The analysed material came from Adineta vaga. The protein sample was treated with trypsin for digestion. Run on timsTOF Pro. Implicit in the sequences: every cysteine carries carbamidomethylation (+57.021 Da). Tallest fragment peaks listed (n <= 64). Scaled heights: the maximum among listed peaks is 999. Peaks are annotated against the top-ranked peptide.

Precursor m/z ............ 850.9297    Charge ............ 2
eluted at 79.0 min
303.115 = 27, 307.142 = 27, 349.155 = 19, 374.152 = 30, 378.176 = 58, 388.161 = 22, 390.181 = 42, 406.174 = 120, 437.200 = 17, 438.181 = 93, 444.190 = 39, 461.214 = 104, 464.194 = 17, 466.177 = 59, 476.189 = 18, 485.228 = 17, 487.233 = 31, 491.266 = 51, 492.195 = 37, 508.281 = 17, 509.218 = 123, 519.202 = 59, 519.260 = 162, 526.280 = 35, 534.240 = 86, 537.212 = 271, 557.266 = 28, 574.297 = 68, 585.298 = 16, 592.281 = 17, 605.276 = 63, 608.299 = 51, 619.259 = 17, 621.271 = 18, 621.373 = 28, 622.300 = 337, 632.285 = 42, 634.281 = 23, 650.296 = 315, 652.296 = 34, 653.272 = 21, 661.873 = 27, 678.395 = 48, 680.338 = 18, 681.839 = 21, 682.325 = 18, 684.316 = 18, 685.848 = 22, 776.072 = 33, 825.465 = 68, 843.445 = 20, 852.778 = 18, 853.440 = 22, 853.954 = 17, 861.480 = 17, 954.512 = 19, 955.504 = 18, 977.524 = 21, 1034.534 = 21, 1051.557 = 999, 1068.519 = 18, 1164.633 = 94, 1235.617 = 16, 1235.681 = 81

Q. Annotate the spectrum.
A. 508.281 is y4; 621.373 is y5 +L; 678.395 is y6 +G; 825.465 is y7 +F; 954.512 is y8 +E; 1051.557 is y9 +P; 526.280 is y9++; 1164.633 is y10 +I; 1235.681 is y11 +A; 303.115 is b4; 466.177 is b5 +Y; 537.212 is b6 +A; 650.296 is b7 +I; 491.266 is y4-NH3; 1034.534 is y9-NH3; 519.202 is b6-H2O; 632.285 is b7-H2O; 438.181 is a5; 509.218 is a6; 622.300 is a7

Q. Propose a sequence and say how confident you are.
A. MGGGYAIPEFGLAYVR
Chance of being right: 99%

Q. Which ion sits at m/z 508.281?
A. m/z 508.281: y4, the last 4 residues (AYVR), charge 1+.